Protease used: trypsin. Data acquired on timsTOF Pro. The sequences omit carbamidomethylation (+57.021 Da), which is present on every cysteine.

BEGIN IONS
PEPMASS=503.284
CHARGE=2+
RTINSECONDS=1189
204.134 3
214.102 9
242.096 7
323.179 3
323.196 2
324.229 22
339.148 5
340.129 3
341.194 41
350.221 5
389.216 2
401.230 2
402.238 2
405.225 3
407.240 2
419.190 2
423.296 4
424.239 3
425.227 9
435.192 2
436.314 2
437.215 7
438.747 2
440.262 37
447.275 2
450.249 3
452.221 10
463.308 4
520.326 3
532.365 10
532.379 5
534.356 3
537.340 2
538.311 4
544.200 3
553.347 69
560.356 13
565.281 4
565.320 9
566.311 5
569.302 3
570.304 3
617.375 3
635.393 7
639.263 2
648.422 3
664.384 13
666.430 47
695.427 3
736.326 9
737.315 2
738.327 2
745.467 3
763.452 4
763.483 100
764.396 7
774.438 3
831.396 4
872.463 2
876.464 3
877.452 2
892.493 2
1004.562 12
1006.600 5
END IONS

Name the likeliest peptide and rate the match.
1. (-17.03)-QMPIIVHGK (99%)

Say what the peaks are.
204.134: y2, 324.229: internal-PII, 340.129: b3, 341.194: y3, 350.221: internal-IVH, 407.240: internal-IVHG, 423.296: internal-PIIV, 440.262: y4, 553.347: y5, 560.356: internal-PIIVH, 617.375: internal-PIIVHG, 666.430: y6, 763.483: y7

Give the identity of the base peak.
That peak, m/z 763.483, is y7: the last 7 residues (PIIVHGK), charge 1+.

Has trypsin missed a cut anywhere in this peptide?
No missed cleavages.